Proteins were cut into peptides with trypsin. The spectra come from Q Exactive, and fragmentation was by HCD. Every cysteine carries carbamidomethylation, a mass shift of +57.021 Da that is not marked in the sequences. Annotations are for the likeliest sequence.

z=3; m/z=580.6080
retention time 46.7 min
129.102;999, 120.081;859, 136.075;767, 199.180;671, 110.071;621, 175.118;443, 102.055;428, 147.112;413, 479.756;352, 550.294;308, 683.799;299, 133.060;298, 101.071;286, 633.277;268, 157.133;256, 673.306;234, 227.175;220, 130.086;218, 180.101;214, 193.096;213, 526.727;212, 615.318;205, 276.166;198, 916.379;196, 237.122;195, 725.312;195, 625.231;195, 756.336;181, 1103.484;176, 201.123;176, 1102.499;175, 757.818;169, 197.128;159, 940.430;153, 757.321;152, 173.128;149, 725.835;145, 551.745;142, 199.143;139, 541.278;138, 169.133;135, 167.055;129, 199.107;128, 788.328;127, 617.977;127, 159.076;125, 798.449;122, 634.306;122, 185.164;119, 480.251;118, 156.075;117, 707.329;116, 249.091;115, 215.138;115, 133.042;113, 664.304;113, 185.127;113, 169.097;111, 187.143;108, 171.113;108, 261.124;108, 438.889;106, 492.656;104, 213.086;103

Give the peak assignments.
mz,ion
175.118,y1 +R
276.166,y2 +T
673.306,y5 +HME
788.328,y6 +D
916.379,y7 +Q
1102.499,y9 +SV
551.745,y9^2
633.277,y10^2 +Y
683.799,y11^2 +T
757.321,y12^2 +M(ox)
227.175,b2 +IL
707.329,b6-H2O
199.180,a2
101.071,immonium Q
102.055,immonium E
110.071,immonium H
136.075,immonium Y
757.818,y12^2 13C

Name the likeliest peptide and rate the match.
#1 ILM(ox)TYSVQDHMETR 99%

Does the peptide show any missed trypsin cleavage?
There are none.

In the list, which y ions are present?
y1, y2, y5, y6, y7, y9, y10, y11 and y12.

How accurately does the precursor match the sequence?
Expected m/z 580.6079; deviation +0.2 ppm.

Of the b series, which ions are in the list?
b2.